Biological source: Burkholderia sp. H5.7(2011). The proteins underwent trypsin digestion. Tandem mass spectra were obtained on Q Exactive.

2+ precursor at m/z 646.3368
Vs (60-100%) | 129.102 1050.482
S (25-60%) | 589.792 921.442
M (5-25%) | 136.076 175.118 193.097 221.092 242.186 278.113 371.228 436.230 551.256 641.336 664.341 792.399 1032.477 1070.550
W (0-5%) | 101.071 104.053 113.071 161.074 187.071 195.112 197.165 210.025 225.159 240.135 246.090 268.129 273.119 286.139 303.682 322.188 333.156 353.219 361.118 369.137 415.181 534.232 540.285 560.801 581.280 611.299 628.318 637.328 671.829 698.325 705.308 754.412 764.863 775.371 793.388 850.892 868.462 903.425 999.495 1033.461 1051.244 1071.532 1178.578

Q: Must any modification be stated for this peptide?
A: Modifications to report: none.

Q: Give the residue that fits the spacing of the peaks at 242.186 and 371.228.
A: The residue mass of glutamate (E) is 129.043, which matches the gap of 129.042.

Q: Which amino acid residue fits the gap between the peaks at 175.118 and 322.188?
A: The interval measures 147.070 and matches phenylalanine (F), residue mass 147.068.

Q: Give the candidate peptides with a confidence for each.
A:
  LKEEQLDNFR, probability 99%

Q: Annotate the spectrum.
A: immonium Q (101.071), y1 (175.118), b2-NH3 (225.159), b2 (242.186), y2 (322.188), b3-H2O (353.219), b3 (371.228), y3 (436.230), y4-NH3 (534.232), y4 (551.256), y9-NH3 2+ (581.280), y9 2+ (589.792), b5-NH3 (611.299), precursor-H2O 2+ (637.328), y5 (664.341), y6-NH3 (775.371), y6 (792.399), y7-H2O (903.425), y7 (921.442), y8-H2O (1032.477), y8-NH3 (1033.461), y8 (1050.482), y9 (1178.578)

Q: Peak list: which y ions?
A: y1, y2, y3, y4, y5, y6, y7, y8 and y9.

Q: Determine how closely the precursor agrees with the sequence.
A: The expected m/z is 646.3357, making the error +1.7 ppm.

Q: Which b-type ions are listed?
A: b2 and b3.

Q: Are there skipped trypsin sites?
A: Cleavage was missed after K2, for a total of 1.